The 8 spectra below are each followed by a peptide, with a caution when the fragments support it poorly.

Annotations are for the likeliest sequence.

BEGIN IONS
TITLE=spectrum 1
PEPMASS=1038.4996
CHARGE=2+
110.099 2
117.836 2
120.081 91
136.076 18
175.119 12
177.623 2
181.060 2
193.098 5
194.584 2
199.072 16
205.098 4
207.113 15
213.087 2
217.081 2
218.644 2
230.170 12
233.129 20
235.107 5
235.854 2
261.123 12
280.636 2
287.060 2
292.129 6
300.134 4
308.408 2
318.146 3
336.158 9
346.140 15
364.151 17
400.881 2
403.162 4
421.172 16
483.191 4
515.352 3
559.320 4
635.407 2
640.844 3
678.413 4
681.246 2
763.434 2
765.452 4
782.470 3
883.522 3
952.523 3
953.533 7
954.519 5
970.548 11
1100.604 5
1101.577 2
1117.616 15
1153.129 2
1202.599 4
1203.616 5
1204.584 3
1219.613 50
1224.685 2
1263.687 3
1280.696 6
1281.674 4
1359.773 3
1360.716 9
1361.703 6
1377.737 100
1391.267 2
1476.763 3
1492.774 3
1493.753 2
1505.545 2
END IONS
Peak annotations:
m/z 120.081: immonium F
m/z 136.076: immonium Y
m/z 175.119: y(1)
m/z 199.072: b(2)-H2O
m/z 205.098: int(FG)
m/z 207.113: int(SF-CO)
m/z 213.087: int(DP)
m/z 217.081: b(2)
m/z 230.170: intact tag
m/z 233.129: int(PY-CO)
m/z 235.107: int(SF)
m/z 261.123: int(PY)
m/z 292.129: int(SFG)
m/z 336.158: a(3)
m/z 346.140: b(3)-H2O
m/z 364.151: b(3)
m/z 403.162: b(4)-H2O
m/z 421.172: b(4)
m/z 483.191: int(FGYD)
m/z 515.352: y(2)-NH3
m/z 559.320: y(7)++
m/z 640.844: y(8)++
m/z 678.413: y(3)-NH3
m/z 681.246: b(6)-H2O
m/z 765.452: y(4)-NH3
m/z 782.470: y(4)
m/z 883.522: y(5)
m/z 953.533: y(6)-NH3
m/z 970.548: y(6)
m/z 1100.604: y(7)-NH3
m/z 1117.616: y(7)
m/z 1280.696: y(8)
m/z 1360.716: y(9)-NH3
m/z 1377.737: y(9)
m/z 1492.774: y(10)
Potential peptides:
1. [+42.0106]-SSFGYDPYFSTSYK[+229.1629]R [confident]
Error: +0.4 ppm
Intensity explained: 77%
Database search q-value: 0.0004
Taxon: Mus musculus
Measured neutral mass: 2074.985 Da

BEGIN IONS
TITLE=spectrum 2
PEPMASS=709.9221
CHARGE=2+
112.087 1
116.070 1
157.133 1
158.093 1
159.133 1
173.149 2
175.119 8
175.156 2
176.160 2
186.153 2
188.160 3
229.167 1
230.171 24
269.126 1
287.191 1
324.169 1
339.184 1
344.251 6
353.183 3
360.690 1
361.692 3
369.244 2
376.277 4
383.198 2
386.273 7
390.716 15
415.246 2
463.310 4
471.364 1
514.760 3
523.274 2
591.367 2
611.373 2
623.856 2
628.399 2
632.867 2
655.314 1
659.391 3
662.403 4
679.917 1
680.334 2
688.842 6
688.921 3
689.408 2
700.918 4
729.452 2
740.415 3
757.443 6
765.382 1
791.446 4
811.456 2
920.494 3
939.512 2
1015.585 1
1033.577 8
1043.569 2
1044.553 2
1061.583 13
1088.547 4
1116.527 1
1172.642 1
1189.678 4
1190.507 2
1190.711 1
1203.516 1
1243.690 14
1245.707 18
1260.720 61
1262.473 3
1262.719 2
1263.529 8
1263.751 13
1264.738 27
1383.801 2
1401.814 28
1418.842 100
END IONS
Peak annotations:
m/z 112.087: immonium R-NH3
m/z 230.171: intact tag
m/z 376.277: y(1)
m/z 386.273: b(1)
m/z 463.310: y(2)
m/z 471.364: a(2)
m/z 591.367: y(3)
m/z 611.373: b(3)-NH3
m/z 628.399: b(3)
m/z 662.403: y(4)
m/z 700.918: parent-H2O++
m/z 729.452: a(4)
m/z 740.415: b(4)-NH3
m/z 757.443: b(4)
m/z 791.446: y(5)
m/z 811.456: b(5)-NH3
m/z 920.494: y(6)
m/z 939.512: b(6)-NH3
m/z 1033.577: y(7)
m/z 1043.569: b(7)
m/z 1418.842: parent
Potential peptides:
1. [+229.1629]-RLEEAQSK[+229.1629] [probable]
Error: +0.1 ppm
Intensity explained: 39%
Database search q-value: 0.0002
Measured neutral mass: 1417.830 Da

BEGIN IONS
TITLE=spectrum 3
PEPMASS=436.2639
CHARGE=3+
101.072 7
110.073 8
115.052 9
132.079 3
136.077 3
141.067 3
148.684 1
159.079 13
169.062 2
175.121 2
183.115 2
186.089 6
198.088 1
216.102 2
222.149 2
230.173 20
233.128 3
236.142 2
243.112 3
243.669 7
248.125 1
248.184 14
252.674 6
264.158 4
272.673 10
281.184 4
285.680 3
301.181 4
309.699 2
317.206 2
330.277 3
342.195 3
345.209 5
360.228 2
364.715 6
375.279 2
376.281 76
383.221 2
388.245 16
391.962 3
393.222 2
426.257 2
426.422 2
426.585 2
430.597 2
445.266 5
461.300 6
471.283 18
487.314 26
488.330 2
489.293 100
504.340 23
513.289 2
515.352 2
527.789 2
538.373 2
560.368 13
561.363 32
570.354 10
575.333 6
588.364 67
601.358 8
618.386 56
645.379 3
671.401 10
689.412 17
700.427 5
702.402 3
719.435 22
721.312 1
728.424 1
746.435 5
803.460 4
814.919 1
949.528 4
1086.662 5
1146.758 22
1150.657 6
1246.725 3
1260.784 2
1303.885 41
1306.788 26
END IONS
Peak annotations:
m/z 101.072: immonium Q
m/z 115.052: int(GG)
m/z 186.089: int(GQ)
m/z 230.173: intact tag
m/z 243.112: int(GGQ)
m/z 252.674: y(2)++
m/z 272.673: y(3)-NH3++
m/z 281.184: y(3)++
m/z 301.181: y(4)-NH3++
m/z 309.699: y(4)++
m/z 376.281: y(1)
m/z 388.245: b(2)
m/z 430.597: parent-NH3+++
m/z 461.300: a(3)
m/z 471.283: b(3)-H2O
m/z 487.314: y(2)-NH3
m/z 489.293: b(3)
m/z 504.340: y(2)
m/z 561.363: y(3)
m/z 601.358: y(4)-NH3
m/z 618.386: y(4)
m/z 671.401: b(5)-H2O
m/z 689.412: b(5)
m/z 728.424: b(6)-H2O
m/z 746.435: b(6)
m/z 803.460: b(7)
m/z 1306.788: parent
Potential peptides:
1. [+229.1629]-GTTLSGGQK[+229.1629] [confident]
Error: +3.1 ppm
Intensity explained: 59%
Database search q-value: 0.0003
Taxon: Mus musculus
Measured neutral mass: 1305.770 Da

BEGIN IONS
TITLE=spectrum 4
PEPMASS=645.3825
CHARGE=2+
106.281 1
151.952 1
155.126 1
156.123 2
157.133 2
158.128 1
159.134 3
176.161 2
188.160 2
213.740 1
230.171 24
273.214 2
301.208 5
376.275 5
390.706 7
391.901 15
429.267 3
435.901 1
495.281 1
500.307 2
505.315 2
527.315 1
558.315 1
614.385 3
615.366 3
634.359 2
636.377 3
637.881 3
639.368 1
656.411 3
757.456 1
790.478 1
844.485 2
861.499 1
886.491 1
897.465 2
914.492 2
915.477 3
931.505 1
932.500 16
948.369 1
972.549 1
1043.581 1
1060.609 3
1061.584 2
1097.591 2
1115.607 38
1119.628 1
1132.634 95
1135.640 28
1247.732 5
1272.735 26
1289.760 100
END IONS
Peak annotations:
m/z 230.171: intact tag
m/z 273.214: a(1)
m/z 301.208: b(1)
m/z 376.275: y(1)
m/z 429.267: b(2)
m/z 495.281: y(6)++
m/z 500.307: b(3)
m/z 505.315: y(2)
m/z 634.359: y(3)
m/z 636.377: parent-H2O++
m/z 639.368: b(4)-NH3
m/z 656.411: b(4)
m/z 790.478: y(4)
m/z 844.485: y(5)-NH3
m/z 861.499: y(5)
m/z 886.491: a(6)
m/z 897.465: b(6)-NH3
m/z 914.492: b(6)
m/z 972.549: y(6)-NH3
m/z 1289.760: parent
Potential peptides:
1. [+229.1629]-AQAREEK[+229.1629] [probable]
Error: -0.0 ppm
Intensity explained: 37%
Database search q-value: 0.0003
Measured neutral mass: 1288.750 Da

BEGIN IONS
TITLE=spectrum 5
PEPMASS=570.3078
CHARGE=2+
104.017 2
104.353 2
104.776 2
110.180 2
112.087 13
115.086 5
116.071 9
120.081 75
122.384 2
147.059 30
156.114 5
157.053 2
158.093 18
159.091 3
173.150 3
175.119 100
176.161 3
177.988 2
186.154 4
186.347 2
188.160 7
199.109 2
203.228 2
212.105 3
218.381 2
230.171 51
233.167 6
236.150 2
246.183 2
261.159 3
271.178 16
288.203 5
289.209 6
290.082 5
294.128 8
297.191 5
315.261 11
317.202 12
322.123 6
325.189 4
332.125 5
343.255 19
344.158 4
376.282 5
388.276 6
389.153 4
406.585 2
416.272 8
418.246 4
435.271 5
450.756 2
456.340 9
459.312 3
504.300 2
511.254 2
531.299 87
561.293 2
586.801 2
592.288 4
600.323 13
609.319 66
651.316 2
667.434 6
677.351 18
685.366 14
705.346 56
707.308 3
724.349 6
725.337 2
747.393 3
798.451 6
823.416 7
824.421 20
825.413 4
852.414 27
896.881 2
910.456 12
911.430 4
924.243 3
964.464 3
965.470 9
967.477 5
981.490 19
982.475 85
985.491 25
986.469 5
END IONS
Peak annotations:
m/z 112.087: immonium R-NH3
m/z 120.081: immonium F
m/z 158.093: y(1)-NH3
m/z 175.119: y(1)
m/z 230.171: intact tag
m/z 233.167: int(FL-CO)
m/z 261.159: int(FL)
m/z 271.178: y(2)-NH3
m/z 288.203: y(2)
m/z 289.209: a(1)
m/z 290.082: int(DC[+71.0371])
m/z 294.128: int(C[+71.0371]F-CO)
m/z 317.202: b(1)
m/z 322.123: int(C[+71.0371]F)
m/z 388.276: a(2)
m/z 389.153: int(VDC[+71.0371])
m/z 416.272: b(2)
m/z 418.246: y(3)-NH3
m/z 435.271: y(3)
m/z 531.299: b(3)
m/z 592.288: y(4)-NH3
m/z 609.319: y(4)
m/z 677.351: a(4)
m/z 705.346: b(4)
m/z 724.349: y(5)
m/z 823.416: y(6)
m/z 824.421: a(5)
m/z 852.414: b(5)
Potential peptides:
1. [+229.1629]-SVDC[+71.0371]FLR [confident]
Error: +0.2 ppm
Intensity explained: 62%
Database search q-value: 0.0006
Measured neutral mass: 1138.601 Da

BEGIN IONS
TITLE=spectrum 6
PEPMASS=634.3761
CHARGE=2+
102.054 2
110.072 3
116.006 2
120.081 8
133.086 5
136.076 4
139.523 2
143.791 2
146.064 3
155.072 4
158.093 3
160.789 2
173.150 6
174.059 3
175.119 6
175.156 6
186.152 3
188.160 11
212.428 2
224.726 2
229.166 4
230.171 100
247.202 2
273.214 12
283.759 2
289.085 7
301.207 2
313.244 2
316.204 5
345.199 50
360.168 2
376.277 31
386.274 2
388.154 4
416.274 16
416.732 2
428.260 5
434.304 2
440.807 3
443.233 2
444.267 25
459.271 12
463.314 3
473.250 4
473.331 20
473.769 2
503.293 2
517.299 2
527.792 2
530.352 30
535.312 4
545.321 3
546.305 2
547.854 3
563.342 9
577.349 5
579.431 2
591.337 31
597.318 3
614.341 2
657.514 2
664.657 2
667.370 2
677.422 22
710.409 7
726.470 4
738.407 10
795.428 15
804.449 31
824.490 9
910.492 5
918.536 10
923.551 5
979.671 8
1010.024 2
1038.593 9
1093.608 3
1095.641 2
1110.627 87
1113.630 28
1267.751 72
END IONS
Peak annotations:
m/z 120.081: immonium F
m/z 230.171: intact tag
m/z 345.199: b(1)
m/z 376.277: y(1)
m/z 416.274: a(2)
m/z 444.267: b(2)
m/z 473.331: y(2)
m/z 530.352: y(3)
m/z 563.342: a(3)
m/z 591.337: b(3)
m/z 677.422: y(4)
m/z 710.409: a(4)
m/z 738.407: b(4)
m/z 795.428: b(5)
m/z 824.490: y(5)
m/z 923.551: y(6)
m/z 1267.751: parent
Potential peptides:
1. [+229.1629]-DVFFGPK[+229.1629] [confident]
Error: -0.1 ppm
Intensity explained: 55%
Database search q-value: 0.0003
Taxon: Mus musculus
Measured neutral mass: 1266.738 Da

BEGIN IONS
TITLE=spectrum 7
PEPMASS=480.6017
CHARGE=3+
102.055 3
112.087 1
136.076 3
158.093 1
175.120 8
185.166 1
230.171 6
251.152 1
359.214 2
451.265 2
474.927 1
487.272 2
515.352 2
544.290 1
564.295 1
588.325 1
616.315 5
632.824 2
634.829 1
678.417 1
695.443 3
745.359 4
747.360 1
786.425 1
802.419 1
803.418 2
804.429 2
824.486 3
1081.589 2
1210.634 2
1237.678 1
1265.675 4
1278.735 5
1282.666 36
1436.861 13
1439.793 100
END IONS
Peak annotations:
m/z 102.055: immonium E
m/z 112.087: immonium R-NH3
m/z 136.076: immonium Y
m/z 158.093: y(1)-NH3
m/z 175.120: y(1)
m/z 230.171: intact tag
m/z 359.214: b(1)
m/z 474.927: parent-NH3+++
m/z 487.272: b(2)
m/z 515.352: y(2)-NH3
m/z 588.325: a(3)
m/z 616.315: b(3)
m/z 678.417: y(3)-NH3
m/z 695.443: y(3)
m/z 745.359: b(4)
m/z 824.486: y(4)
m/z 1081.589: y(6)
m/z 1237.678: a(6)
m/z 1265.675: b(6)
m/z 1439.793: parent
Potential peptides:
1. [+229.1629]-EQEEYK[+229.1629]R [confident]
Error: +0.8 ppm
Intensity explained: 68%
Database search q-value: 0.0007
Measured neutral mass: 1438.783 Da

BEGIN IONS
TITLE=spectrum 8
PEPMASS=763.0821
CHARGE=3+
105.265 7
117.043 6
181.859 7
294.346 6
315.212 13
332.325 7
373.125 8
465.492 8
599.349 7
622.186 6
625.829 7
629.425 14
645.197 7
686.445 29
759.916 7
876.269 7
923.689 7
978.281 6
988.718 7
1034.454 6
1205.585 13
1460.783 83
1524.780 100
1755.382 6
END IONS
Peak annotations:
m/z 315.212: y(4)++
m/z 599.349: y(10)++
m/z 629.425: y(4)
m/z 686.445: y(5)
m/z 1205.585: b(9)
Potential peptides:
1. [+229.1629]-MSDAQVQTDPVSIGPVGK[+229.1629] [possible]
Measured neutral mass: 2286.224 Da

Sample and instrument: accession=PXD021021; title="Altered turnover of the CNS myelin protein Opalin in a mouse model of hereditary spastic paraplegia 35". In terms of species, the sample is from Mus musculus. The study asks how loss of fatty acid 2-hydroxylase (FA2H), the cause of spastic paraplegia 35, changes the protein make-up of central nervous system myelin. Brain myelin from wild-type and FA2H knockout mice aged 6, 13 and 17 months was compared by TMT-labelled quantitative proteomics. For digestion, trypsin was used. Analysis was carried out on LTQ Orbitrap Velos. Charge deconvolution was applied to those fragments whose charge was readable.